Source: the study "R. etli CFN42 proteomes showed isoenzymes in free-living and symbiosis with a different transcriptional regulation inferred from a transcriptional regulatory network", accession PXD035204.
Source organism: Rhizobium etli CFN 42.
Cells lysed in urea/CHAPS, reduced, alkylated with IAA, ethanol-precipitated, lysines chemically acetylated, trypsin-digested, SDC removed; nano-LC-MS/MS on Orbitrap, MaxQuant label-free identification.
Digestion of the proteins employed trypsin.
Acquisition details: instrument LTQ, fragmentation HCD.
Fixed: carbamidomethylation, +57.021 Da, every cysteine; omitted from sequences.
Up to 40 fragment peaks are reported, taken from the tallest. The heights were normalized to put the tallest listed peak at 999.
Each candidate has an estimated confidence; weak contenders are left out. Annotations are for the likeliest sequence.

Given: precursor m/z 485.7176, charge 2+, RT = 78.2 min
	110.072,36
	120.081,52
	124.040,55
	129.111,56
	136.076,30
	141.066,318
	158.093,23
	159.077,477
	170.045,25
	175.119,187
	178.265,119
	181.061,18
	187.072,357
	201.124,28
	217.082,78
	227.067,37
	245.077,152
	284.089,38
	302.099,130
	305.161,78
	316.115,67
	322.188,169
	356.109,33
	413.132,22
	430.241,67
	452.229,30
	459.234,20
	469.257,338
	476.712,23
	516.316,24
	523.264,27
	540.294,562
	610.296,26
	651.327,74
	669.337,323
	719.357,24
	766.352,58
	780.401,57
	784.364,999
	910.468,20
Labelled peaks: imm(F) = 120.081; y1-NH3 = 158.093; a2 = 159.077; y1 = 175.119; b2 = 187.072; internal ED-CO = 217.082; internal ED-H2O = 227.067; internal ED = 245.077; b3-H2O = 284.089; b3 = 302.099; y2-NH3 = 305.161; internal DEA = 316.115; y2 = 322.188; b4-H2O = 413.132; y3-NH3 = 452.229; y3 = 469.257; prec-H2O++ = 476.712; y4-NH3 = 523.264; y4 = 540.294; y5-H2O = 651.327; y5 = 669.337; y6-H2O = 766.352; y6 = 784.364
Best hit: GEDEAFFR (very strong)
Modifications: none
Intensity explained: 82%
Cleavages seen: 6 of 7
Taxon: Rhizobium etli
Measured neutral mass: 969.421 Da